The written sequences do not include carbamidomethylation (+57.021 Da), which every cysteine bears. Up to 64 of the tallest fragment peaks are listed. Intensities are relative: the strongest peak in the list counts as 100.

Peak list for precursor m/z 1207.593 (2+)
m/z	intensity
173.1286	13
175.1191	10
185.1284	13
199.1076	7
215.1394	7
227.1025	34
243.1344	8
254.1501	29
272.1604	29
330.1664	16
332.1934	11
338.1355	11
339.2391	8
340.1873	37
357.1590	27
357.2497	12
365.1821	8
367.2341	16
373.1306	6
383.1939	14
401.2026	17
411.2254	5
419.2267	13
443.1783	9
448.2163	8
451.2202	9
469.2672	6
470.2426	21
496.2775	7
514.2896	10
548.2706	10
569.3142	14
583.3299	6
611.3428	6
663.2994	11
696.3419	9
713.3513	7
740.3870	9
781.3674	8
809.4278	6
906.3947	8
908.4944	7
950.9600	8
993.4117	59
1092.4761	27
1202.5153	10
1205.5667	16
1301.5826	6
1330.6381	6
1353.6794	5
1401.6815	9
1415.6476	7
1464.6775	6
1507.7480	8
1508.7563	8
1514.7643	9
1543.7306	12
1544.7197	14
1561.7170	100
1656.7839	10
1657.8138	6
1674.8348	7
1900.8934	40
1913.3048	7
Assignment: LASIEPELPMQLVSQDDESGQK
Match confidence: 98%
Also possible: none close
PTMs: none
Calculated monoisotopic mass: 2413.1683 Da
Share of listed intensity explained: 74%
Observed mass: 2413.171 Da
Order not shown by the fragments: L1-A2, I4-E5, M10-Q11, Q15-D16, G20-K22
Assignments: [(185.1284, "b2"), (199.1076, "EP-CO internal"), (215.1394, "IE-CO internal"), (227.1025, "EP internal"), (243.1344, "IE internal"), (254.1501, "b3-H2O"), (272.1604, "b3"), (330.1664, "SIE internal"), (332.1934, "y3"), (340.1873, "IEP internal"), (357.1590, "PMQ internal"), (367.2341, "b4-H2O"), (401.2026, "ASIE internal"), (419.2267, "y4"), (470.2426, "LPMQ internal"), (496.2775, "b5-H2O"), (514.2896, "b5"), (548.2706, "y5"), (569.3142, "PMQLV internal"), (611.3428, "b6"), (663.2994, "y6"), (696.3419, "PELPMQ internal"), (740.3870, "b7"), (781.3674, "y14++"), (906.3947, "y8"), (950.9600, "y17++"), (993.4117, "y9"), (1092.4761, "y10"), (1205.5667, "y11"), (1464.6775, "y13"), (1543.7306, "y14-H2O"), (1544.7197, "y14-NH3"), (1561.7170, "y14"), (1656.7839, "y15-H2O"), (1900.8934, "y17")]

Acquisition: The sample originates from Homo sapiens. Sample conditions: clinical group: histologically normal; time: adult; material: monocytes; extract: basic reversed-phase peptide fractionation; method: basic reversed-phase fractionation, LTQ Orbitrap Elite; fraction: 12. Fragmentation | HCD.